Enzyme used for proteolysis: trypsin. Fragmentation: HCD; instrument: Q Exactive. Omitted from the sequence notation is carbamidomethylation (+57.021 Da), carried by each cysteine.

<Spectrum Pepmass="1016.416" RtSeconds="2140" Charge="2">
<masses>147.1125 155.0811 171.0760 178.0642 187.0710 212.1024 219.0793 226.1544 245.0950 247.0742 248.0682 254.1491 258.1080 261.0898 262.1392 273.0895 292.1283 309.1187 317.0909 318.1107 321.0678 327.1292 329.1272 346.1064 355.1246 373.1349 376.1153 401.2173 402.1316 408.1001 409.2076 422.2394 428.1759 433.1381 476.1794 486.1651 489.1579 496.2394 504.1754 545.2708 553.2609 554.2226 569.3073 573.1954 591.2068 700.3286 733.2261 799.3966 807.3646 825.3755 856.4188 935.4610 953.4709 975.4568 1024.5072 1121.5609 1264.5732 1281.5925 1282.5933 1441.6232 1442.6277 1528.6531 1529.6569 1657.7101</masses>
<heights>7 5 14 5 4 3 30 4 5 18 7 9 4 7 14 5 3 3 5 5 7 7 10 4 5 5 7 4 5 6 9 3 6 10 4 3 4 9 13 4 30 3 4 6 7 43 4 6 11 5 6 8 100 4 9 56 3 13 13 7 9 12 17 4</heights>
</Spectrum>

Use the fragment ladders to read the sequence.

Precursor at m/z 1016.416 and 2+, hence neutral mass 2030.817 Da.

y series, C-terminal residue first, counted from water plus a proton (19.018):
y1 147.1125: +128.0947 = K
y2 262.1392: +115.0267 = D
y3 409.2076: +147.0684 = F
y4 496.2394: +87.0318 = S
y5 553.2609: +57.0215 = G
y6 700.3286: +147.0677 = F
y7 799.3966: +99.0680 = V
y8 856.4188: +57.0222 = G
y9 953.4709: +97.0521 = P
y10 1024.5072: +71.0363 = A
y11 1121.5609: +97.0537 = P
y12 1281.5925: +160.0316 = C(+57.02)
y13 1441.6232: +160.0307 = C(+57.02)
y14 1528.6531: +87.0299 = S
Going from the last y ion to the whole peptide (MH+): 503.17 = an unread stretch

b ladder as read from the N-terminus, with a proton (1.007) as the base:
b2 247.0742: +246.0669 = a gap that could be D + M
b3 376.1153: +129.0411 = E
b4 433.1381: +57.0228 = G
b5 504.1754: +71.0373 = A
b6 591.2068: +87.0314 = S

That gives [246.0669 Da]EGASCCPAPGVFGSFDK; these steps do not settle the rest.

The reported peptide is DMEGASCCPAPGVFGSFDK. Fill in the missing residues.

The gap of 246.0669 is DM, calculated 246.067.
Total: 2030.817 Da calculated, 2030.817 Da from the precursor.

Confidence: 0.99
Fragment ions: 147.1125 = y1+; 155.0811 = internal PG; 187.0710 = internal EG; 219.0793 = a2+; 247.0742 = b2+; 248.0682 = internal SC; 254.1491 = internal PGV; 258.1080 = internal EGA; 261.0898 = internal ME; 262.1392 = y2+; 292.1283 = internal FGS; 318.1107 = internal MEG; 321.0678 = internal CC; 329.1272 = internal CPA; 376.1153 = b3+; 401.2173 = internal PGVF; 408.1001 = internal SCC; 409.2076 = y3+; 422.2394 = internal PAPGV; 433.1381 = b4+; 476.1794 = a5+; 486.1651 = b5-H2O+; 489.1579 = internal CCPA; 496.2394 = y4+; 504.1754 = b5+; 545.2708 = internal PGVFGS; 553.2609 = y5+; 569.3073 = internal PAPGVF; 573.1954 = b6-H2O+; 591.2068 = b6+; 700.3286 = y6+; 733.2261 = b7-H2O+; 799.3966 = y7+; 856.4188 = y8+; 935.4610 = y9-H2O+; 953.4709 = y9+; 1024.5072 = y10+; 1121.5609 = y11+; 1264.5732 = y12-NH3+; 1281.5925 = y12+; 1282.5933 = y12+ M+1; 1441.6232 = y13+; 1442.6277 = y13+ M+1; 1528.6531 = y14+; 1529.6569 = y14+ M+1